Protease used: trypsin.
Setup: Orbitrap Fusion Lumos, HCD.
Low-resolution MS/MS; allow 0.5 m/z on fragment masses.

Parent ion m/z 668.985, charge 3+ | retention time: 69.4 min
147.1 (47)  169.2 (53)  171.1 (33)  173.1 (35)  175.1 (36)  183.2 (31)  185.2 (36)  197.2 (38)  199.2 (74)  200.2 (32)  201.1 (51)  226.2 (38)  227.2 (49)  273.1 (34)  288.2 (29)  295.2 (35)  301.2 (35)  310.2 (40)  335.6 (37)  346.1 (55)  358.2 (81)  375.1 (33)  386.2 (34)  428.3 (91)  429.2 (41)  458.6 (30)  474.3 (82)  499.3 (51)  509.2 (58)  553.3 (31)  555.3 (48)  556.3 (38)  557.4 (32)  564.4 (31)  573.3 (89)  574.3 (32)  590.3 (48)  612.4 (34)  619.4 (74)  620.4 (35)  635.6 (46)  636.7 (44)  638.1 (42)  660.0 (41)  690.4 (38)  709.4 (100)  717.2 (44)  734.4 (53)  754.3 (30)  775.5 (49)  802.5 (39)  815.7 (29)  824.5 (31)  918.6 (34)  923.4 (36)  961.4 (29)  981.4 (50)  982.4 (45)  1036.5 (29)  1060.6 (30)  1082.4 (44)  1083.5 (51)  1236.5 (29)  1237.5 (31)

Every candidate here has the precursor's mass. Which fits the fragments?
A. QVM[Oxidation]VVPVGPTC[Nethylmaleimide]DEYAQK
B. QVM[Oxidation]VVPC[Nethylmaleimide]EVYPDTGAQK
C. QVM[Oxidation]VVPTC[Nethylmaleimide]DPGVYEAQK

A (QVM[Oxidation]VVPVGPTC[Nethylmaleimide]DEYAQK).

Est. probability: 98%
Matched peaks: 147.1 = y1 | 346.1 = y3 | 509.2 = y4 | 981.4 = y7 | 1082.4 = y8 | 590.3 = y9^2 | 1236.5 = y10 | 717.2 = y12^2 | 815.7 = y14^2 | 375.1 = b3 | 474.3 = b4 | 573.3 = b5 | 555.3 = b5-H2O | 574.3 = b5 13C